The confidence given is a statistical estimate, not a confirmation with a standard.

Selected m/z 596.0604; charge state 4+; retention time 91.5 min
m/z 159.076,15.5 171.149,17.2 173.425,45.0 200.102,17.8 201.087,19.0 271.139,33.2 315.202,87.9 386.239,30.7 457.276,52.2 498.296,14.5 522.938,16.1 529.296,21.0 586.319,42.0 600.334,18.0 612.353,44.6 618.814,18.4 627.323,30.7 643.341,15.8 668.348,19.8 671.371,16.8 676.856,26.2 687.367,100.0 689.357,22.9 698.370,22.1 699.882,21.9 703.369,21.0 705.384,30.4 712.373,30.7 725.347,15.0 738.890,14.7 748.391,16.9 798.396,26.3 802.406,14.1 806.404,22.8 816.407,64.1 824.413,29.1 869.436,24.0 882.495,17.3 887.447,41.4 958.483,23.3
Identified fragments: b2+ = 200.10; int. EA = 201.09; b3+ = 271.14; y3+ = 315.20; y4+ = 386.24; y5+ = 457.28; y6+ = 586.32; b12++ = 627.32; b13-NH3++ = 668.35; b13++ = 676.86; y7+ = 687.37; b14-H2O++ = 703.37; b14++ = 712.37; b7+ = 725.35; b15-H2O++ = 738.89; y8-H2O+ = 798.40; b8-H2O+ = 806.40; y8+ = 816.41; b8+ = 824.41; y9-H2O+ = 869.44; y9+ = 887.45; y10+ = 958.48
Best candidate: QAAPVEEVKTEAVAAAETEAAPAK
Chance of being right: 99%
PTMs: none
Molecular formula: C102H169N27O38
Calculated mass: 2380.2122 Da
Bond coverage: 14 of 23
Measured neutral mass: 2380.212 Da
Order taken from the database: Q1-A2, P4-E7, K9-A12, P22-K24

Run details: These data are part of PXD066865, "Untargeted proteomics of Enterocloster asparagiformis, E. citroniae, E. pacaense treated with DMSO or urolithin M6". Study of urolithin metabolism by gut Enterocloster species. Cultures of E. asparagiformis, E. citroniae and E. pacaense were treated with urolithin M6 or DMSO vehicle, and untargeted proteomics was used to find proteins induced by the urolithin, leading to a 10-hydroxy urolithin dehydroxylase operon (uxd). Recorded for this sample: material: cell lysate; treatment: vehicle (DMSO); time: 4 h. Enzymatic digestion was performed using trypsin. Acquisition was done on Orbitrap Fusion.